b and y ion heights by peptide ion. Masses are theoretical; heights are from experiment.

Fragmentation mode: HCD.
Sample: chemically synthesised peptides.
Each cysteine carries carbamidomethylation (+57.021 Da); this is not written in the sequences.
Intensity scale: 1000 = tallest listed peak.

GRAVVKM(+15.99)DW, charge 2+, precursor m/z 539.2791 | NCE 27
205.097, 120 (y1)
214.130, 40 (b2)
285.167, 10 (b3)
306.203, 10 (b6(2+))
320.124, 170 (y2)
379.721, 70 (b7(2+))
384.235, 100 (b4)
437.234, 1000 (b8(2+))
467.159, 160 (y3)
483.304, 280 (b5)
595.254, 120 (y4)
611.399, 600 (b6)
694.323, 60 (y5)
758.434, 120 (b7)
793.391, 10 (y6)
864.428, 40 (y7)
873.461, 60 (b8)

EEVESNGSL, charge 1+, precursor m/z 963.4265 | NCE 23
259.092, 140 (b2)
358.161, 210 (b3)
390.198, 200 (y4)
477.230, 930 (y5)
487.203, 430 (b4)
574.235, 430 (b5)
606.273, 770 (y6)
688.278, 450 (b6)
705.341, 460 (y7)
745.300, 480 (b7)
832.332, 1000 (b8)

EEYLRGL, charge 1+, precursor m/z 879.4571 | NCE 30
259.092, 590 (b2)
345.224, 220 (y3)
422.156, 780 (b3)
458.309, 70 (y4)
535.240, 150 (b4)
621.372, 1000 (y5)
691.341, 710 (b5)
748.362, 160 (b6)
750.414, 550 (y6)

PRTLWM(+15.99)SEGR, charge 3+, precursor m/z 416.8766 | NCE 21
175.119, 30 (y1)
224.611, 50 (y4(2+))
232.140, 160 (y2)
234.650, 10 (b4(2+))
254.161, 30 (b2)
298.129, 130 (y5(2+))
327.690, 400 (b5(2+))
355.209, 120 (b3)
361.183, 160 (y3)
391.169, 110 (y6(2+))
401.207, 510 (b6(2+))
444.723, 40 (b7(2+))
448.215, 1000 (y4)
468.293, 350 (b4)
509.245, 10 (b8(2+))
576.285, 60 (y9(2+))
595.250, 380 (y5)
654.372, 300 (b5)
781.330, 20 (y6)
801.408, 30 (b6)

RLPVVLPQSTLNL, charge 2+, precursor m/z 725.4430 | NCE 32
132.102, 20 (y1)
246.145, 140 (y2)
270.192, 60 (b2)
339.737, 30 (b6(2+))
388.263, 30 (b7(2+))
452.292, 70 (b8(2+))
466.314, 80 (b4)
495.808, 30 (b9(2+))
546.332, 20 (b10(2+))
565.382, 250 (b5)
678.466, 1000 (b6)
772.420, 150 (y7)
885.504, 20 (y8)
903.577, 170 (b8)
990.609, 60 (b9)
1091.657, 130 (b10)
1204.741, 170 (b11)

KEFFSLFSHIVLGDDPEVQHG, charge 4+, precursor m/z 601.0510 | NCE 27
213.098, 180 (y2)
220.616, 20 (y4(2+))
258.145, 20 (b2)
333.664, 1000 (y6(2+))
341.157, 60 (y3)
391.177, 100 (y7(2+))
405.213, 20 (b3)
440.225, 230 (y4)
552.282, 40 (b4)
562.282, 100 (b9(2+))
569.268, 220 (y5)
611.645, 30 (b16(3+))
618.824, 190 (b10(2+))
639.314, 20 (b5)
666.321, 290 (y6)
668.358, 370 (b11(2+))
724.900, 230 (b12(2+))
752.398, 40 (b6)
753.411, 80 (b13(2+))
781.348, 20 (y7)
810.925, 200 (b14(2+))
868.438, 570 (b15(2+))
981.486, 40 (b17(2+))
986.498, 20 (b8)
1236.641, 20 (b10)

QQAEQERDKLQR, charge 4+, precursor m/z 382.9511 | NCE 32
175.119, 380 (y1)
208.634, 80 (y3(2+))
257.124, 20 (b2)
272.500, 50 (y6(3+))
272.682, 80 (y4(2+))
303.178, 820 (y2)
315.514, 30 (y7(3+))
330.195, 30 (y5(2+))
358.200, 70 (y8(3+))
401.214, 100 (y9(3+))
408.246, 280 (y6(2+))
416.262, 620 (y3)
424.893, 190 (y10(3+))
435.707, 20 (b7(2+))
452.229, 20 (b11(3+))
472.767, 520 (y7(2+))
493.220, 70 (b8(2+))
536.797, 1000 (y8(2+))
544.357, 220 (y4)
601.318, 640 (y9(2+))
636.836, 120 (y10(2+))
659.383, 100 (y5)

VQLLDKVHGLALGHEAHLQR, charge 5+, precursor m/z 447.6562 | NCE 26
175.119, 93 (y1)
228.134, 573 (b2)
277.164, 93 (y4(2+))
297.491, 107 (y7(3+))
303.178, 107 (y2)
312.682, 107 (y5(2+))
316.498, 107 (y8(3+))
341.218, 67 (b3)
377.204, 107 (y6(2+))
416.262, 173 (y3)
445.733, 227 (y7(2+))
480.260, 320 (y13(3+))
513.283, 80 (y14(3+))
530.786, 867 (y9(2+))
553.320, 187 (y4)
555.981, 173 (y15(3+))
566.305, 347 (y10(2+))
587.851, 27 (b11(2+))
594.324, 1000 (y16(3+))
622.847, 107 (y11(2+))
624.358, 200 (y5)
632.018, 680 (y17(3+))
651.357, 427 (y12(2+))
719.887, 293 (y13(2+))
753.400, 173 (y6)
769.421, 120 (y14(2+))
947.481, 40 (y8)

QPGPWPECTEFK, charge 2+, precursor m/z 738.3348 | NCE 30
147.113, 82 (y1)
226.119, 31 (b2)
294.181, 165 (y2)
423.224, 10 (y3)
455.702, 31 (y7(2+))
524.271, 31 (y4)
548.742, 31 (y8(2+))
597.268, 41 (y9(2+))
625.779, 41 (y10(2+))
674.306, 62 (y11(2+))
684.302, 82 (y5)
813.345, 52 (y6)
910.398, 1000 (y7)
1096.477, 62 (y8)
1193.530, 52 (y9)
1250.551, 165 (y10)

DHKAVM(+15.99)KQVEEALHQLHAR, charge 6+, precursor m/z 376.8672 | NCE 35
175.119, 500 (y1)
192.111, 170 (y3(2+))
226.616, 30 (b4(2+))
246.156, 650 (y2)
248.653, 30 (y4(2+))
253.093, 520 (b2)
254.477, 250 (y6(3+))
276.146, 70 (b7(3+))
292.172, 70 (y7(3+))
312.682, 40 (y5(2+))
315.851, 80 (y8(3+))
318.832, 10 (b8(3+))
358.865, 20 (y9(3+))
381.212, 1000 (y6(2+))
383.215, 410 (y3)
413.716, 40 (b7(2+))
437.754, 150 (y7(2+))
452.225, 150 (b4)
473.272, 160 (y8(2+))
477.745, 50 (b8(2+))
496.299, 360 (y4)
520.286, 20 (y13(3+))
527.279, 10 (b9(2+))
537.794, 100 (y9(2+))
551.294, 70 (b5)
569.298, 10 (y14(3+))
602.315, 70 (y10(2+))
624.358, 390 (y5)
651.849, 20 (y11(2+))
698.329, 20 (b6)
761.417, 110 (y6)

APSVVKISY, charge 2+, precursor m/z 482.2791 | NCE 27
169.097, 180 (b2)
182.081, 80 (y1)
256.129, 60 (b3)
269.113, 80 (y2)
355.198, 30 (b4)
382.197, 10 (y3)
446.761, 1000 (y8(2+))
454.266, 20 (b5)
510.292, 90 (y4)
582.361, 10 (b6)
609.361, 230 (y5)
695.445, 40 (b7)
708.429, 90 (y6)
782.477, 30 (b8)
795.461, 320 (y7)
892.514, 30 (y8)